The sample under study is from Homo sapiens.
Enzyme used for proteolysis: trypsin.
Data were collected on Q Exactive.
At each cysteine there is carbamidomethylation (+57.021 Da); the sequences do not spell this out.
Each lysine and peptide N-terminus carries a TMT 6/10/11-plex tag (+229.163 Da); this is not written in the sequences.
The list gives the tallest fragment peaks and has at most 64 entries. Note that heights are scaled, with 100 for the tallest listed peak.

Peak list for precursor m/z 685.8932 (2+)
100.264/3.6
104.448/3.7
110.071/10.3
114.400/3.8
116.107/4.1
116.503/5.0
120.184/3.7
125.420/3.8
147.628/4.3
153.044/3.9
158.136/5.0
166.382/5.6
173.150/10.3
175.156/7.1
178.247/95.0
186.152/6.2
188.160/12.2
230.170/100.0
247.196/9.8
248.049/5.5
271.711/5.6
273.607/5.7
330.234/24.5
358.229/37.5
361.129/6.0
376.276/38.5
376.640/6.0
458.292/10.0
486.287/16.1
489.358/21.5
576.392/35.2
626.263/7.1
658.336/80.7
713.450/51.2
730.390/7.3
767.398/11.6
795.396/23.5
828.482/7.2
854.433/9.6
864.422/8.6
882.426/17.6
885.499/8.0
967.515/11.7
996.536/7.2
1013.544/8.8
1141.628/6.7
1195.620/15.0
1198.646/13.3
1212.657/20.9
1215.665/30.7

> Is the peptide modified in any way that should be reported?
Modifications to report: none.

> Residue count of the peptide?
Number of residues: 8.

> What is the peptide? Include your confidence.
* QQGDHSLK, 99%

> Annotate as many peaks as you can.
| m/z | ion |
|---|---|
| 376.28 | y1 |
| 489.36 | y2 |
| 576.39 | y3 |
| 713.45 | y4 |
| 828.48 | y5 |
| 885.50 | y6 |
| 358.23 | b1 |
| 486.29 | b2 |
| 658.34 | b4 |
| 795.40 | b5 |
| 882.43 | b6 |
| 996.54 | y7-NH3 |
| 864.42 | b6-H2O |
| 330.23 | a1 |
| 458.29 | a2 |
| 767.40 | a5 |
| 854.43 | a6 |
| 110.07 | imm H |
| 230.17 | tag ion |

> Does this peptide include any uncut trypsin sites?
Count: 0.

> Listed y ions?
y1, y2, y3, y4, y5 and y6.

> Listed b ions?
b1, b2, b4, b5 and b6.